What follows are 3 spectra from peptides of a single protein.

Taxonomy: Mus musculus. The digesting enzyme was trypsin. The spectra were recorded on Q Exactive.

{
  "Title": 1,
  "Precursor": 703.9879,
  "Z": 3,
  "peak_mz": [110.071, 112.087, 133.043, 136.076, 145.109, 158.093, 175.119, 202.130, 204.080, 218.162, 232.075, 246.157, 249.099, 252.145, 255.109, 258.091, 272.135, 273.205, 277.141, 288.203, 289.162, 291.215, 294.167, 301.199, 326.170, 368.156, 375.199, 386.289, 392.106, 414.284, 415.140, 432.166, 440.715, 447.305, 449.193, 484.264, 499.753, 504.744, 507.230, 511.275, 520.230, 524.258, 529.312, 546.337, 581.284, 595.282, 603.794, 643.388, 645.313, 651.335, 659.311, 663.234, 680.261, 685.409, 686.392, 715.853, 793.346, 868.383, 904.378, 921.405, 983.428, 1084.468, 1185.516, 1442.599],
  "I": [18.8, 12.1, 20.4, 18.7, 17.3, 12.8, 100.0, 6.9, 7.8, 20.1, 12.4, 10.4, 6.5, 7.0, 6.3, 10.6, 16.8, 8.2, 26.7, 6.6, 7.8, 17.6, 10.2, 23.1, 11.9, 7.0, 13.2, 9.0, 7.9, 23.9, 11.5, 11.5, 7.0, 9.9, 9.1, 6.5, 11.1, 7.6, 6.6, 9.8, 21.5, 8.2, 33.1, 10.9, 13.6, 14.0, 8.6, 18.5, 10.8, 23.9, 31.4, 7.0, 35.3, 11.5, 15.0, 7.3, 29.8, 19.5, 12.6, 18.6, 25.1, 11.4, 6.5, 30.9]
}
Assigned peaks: 110.071 Imm-H, 112.087 Imm-R-NH3, 133.043 Imm-C(cam), 136.076 Imm-Y, 145.109 intact tag, 158.093 y(1)-NH3, 175.119 y(1), 204.080 C[Carbamidomethyl]A-CO internal, 218.162 a(1), 232.075 C[Carbamidomethyl]A internal, 246.157 b(1), 258.091 PC[Carbamidomethyl] internal, 272.135 y(2)-NH3, 289.162 y(2), 294.167 HR internal, 326.170 b(4)-NH3 2+, 375.199 b(2), 392.106 C[Carbamidomethyl]AC[Carbamidomethyl] internal, 432.166 y(3)-NH3, 449.193 y(3), 484.264 a(3), 504.744 b(7)-H2O 2+, 520.230 y(4), 595.282 b(8) 2+, 651.335 b(4)-NH3, 659.311 b(9) 2+, 663.234 y(5)-NH3, 680.261 y(5), 715.853 b(10) 2+, 793.346 y(6), 868.383 y(13) 2+, 904.378 y(7)-NH3, 921.405 y(7), 1084.468 y(8), 1185.516 y(9), 1442.599 y(11)
Rank 1: [iTRAQ4plex]-TEHRPC[Carbamidomethyl]TYQLC[Carbamidomethyl]AC[Carbamidomethyl]NR [high]

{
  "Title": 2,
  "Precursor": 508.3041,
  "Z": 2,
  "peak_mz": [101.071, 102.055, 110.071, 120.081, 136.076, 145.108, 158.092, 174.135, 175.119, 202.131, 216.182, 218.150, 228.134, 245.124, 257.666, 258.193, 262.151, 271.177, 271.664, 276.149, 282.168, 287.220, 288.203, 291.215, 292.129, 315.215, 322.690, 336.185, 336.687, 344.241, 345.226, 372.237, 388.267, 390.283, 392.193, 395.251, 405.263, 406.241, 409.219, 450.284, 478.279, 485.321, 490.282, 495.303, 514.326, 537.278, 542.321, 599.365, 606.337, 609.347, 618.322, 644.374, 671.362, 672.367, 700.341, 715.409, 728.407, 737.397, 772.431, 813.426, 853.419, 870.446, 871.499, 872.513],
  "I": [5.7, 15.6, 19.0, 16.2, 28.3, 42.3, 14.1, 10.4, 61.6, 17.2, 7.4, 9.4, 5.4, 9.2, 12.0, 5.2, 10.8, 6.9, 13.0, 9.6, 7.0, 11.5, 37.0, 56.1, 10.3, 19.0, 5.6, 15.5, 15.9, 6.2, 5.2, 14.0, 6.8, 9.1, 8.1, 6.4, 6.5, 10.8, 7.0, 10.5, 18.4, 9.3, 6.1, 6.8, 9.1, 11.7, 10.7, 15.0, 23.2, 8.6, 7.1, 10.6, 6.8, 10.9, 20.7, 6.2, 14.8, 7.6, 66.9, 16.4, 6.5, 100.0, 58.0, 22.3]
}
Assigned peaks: 102.055 Imm-E, 145.108 intact tag, 158.092 y(1)-NH3, 175.119 y(1), 216.182 a(1), 271.177 y(2)-NH3, 288.203 y(2), 322.690 y(5) 2+, 344.241 a(3), 372.237 b(3), 485.321 b(4), 599.365 b(5), 644.374 y(5), 715.409 y(6), 728.407 b(6), 772.431 y(7)
Rank 1: [iTRAQ4plex]-VGALNELR [high]

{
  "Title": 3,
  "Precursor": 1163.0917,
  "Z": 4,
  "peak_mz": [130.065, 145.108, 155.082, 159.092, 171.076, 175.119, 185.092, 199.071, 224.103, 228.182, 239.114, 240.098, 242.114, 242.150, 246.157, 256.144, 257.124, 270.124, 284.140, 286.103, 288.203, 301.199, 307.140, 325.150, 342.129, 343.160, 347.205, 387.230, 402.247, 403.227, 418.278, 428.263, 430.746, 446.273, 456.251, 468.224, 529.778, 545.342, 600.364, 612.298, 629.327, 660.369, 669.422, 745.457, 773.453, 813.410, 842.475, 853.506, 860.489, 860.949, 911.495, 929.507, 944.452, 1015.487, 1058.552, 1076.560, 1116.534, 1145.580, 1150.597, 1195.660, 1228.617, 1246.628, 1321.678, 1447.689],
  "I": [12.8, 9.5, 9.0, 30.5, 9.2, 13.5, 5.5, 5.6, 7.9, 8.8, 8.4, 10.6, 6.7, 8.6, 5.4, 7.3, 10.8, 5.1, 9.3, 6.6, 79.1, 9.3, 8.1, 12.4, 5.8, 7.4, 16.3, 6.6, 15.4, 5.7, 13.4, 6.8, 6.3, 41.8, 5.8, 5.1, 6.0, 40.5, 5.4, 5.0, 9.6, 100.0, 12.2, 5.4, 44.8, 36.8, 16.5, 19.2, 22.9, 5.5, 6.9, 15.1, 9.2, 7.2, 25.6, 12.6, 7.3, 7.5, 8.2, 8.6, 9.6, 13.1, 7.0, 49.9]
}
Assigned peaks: 145.108 intact tag, 155.082 PG internal, 159.092 Imm-W, 175.119 y(1), 185.092 PS internal, 224.103 PGS-H2O internal, 242.114 PGS internal, 242.150 LQ internal, 246.157 b(1), 256.144 PW-CO internal, 257.124 QQ internal, 284.140 PW internal, 288.203 y(2), 342.129 PED internal, 343.160 STPG internal, 347.205 b(2), 403.227 y(3), 418.278 a(3), 428.263 b(3)-H2O, 446.273 b(3), 468.224 PSPW internal, 545.342 b(4), 612.298 y(5)-NH3, 629.327 y(5), 660.369 b(5), 669.422 PWLK[iTRAQ4plex] internal, 745.457 a(6), 773.453 b(6), 813.410 y(7), 842.475 b(7)-H2O, 853.506 PSPWLK[iTRAQ4plex] internal, 860.489 b(7), 929.507 b(8)-H2O, 944.452 y(8), 1015.487 y(9), 1058.552 y(17) 2+, 1076.560 b(9), 1116.534 y(10), 1145.580 b(10)-H2O, 1150.597 y(19) 2+, 1246.628 b(11)-H2O, 1321.678 y(23) 2+, 1447.689 y(13)
Rank 1: [iTRAQ4plex]-TTVVDLSSESTLQQWSTPGSTPSPWLK[iTRAQ4plex]PSFTAMPSPEDLR [high]

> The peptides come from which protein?
Protein MENT (Ment, Q569E4).

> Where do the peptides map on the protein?
TTVVDLSSESTLQQWSTPGSTPSPWLKPSFTAMPSPEDLR (170-209), VGALNELR (244-251), TEHRPCTYQLCACNR (252-266).

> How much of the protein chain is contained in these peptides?
The peptides cover 63 of the 350 residues, i.e. 18%.